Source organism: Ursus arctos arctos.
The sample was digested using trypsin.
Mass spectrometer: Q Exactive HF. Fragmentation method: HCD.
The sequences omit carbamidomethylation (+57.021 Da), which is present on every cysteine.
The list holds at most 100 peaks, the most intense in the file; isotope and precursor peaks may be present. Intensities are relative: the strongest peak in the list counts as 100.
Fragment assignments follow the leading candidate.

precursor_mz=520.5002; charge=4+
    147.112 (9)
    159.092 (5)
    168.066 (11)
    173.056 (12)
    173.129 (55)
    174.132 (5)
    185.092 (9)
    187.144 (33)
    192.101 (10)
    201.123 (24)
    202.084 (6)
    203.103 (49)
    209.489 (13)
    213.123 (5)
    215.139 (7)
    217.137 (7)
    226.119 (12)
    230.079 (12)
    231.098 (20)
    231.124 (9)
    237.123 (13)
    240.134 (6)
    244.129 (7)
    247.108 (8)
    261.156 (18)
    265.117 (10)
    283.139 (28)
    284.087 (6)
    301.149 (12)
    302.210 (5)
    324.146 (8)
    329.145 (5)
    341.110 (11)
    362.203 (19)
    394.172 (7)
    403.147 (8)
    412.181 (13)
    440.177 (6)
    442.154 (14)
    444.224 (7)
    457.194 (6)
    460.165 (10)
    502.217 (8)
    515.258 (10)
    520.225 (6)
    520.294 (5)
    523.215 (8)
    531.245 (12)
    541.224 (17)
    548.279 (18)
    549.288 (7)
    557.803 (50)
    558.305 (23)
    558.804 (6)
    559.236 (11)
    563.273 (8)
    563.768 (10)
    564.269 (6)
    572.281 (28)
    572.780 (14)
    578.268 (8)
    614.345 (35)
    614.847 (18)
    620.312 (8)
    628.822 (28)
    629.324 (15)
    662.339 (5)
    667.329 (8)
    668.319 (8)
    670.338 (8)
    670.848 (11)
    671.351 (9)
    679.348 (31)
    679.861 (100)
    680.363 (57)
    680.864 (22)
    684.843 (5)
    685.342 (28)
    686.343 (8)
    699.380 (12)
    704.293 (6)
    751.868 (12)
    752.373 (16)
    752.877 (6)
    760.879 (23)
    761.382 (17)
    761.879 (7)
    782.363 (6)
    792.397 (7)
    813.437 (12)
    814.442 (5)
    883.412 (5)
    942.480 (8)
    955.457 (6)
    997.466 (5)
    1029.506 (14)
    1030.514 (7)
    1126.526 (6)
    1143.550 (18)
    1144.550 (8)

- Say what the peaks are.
  y1 +K	147.112
y2 +N	261.156
y3 +T	362.203
y4 +W	548.279
y5 +H	685.342
y6 +K	813.437
y7 +E	942.480
y8 +S	1029.506
y8 2+	515.258
y9 +N	1143.550
y9 2+	572.281
y10 2+ +L	628.822
y11 2+ +T	679.348
y12 2+ +Y	760.879
b2 +TE	231.098
b4 +GD	403.147
b5 +G	460.165
b6 +V	559.236
y2-NH3	244.129
y5-H2O	667.329
y5-NH3	668.319
y9-NH3	1126.526
y9-H2O 2+	563.273
y9-NH3 2+	563.768
y10-NH3 2+	620.312
y11-H2O 2+	670.338
y12-H2O 2+	751.868
y12-NH3 2+	752.373
b5-H2O	442.154
b6-H2O	541.224
b7-H2O	704.293
a2	203.103
a6	531.245
internal GD	173.056
internal TL-CO	187.144
internal NS	202.084
internal TL	215.139
internal GDG	230.079
internal YT-CO	237.123
internal YT-H2O	247.108
internal YT	265.117
internal HW	324.146
internal GDGV	329.145
imm(W)	159.092
y4 iso1	549.288
y9-NH3 2+ iso1	564.269
y9 2+ iso1	572.780
y10 2+ iso1	629.324
y5 iso1	686.343
y12-NH3 2+ iso1	752.877
y12 2+ iso1	761.382
y12 2+ iso2	761.879
y6 iso1	814.442
y8 iso1	1030.514
y9 iso1	1144.550

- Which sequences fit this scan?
  1) TEGDGVYTLNSEKHWTNK (prob. 99%)

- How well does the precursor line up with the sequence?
  The calculated m/z is 520.4999, so the error is +0.6 ppm.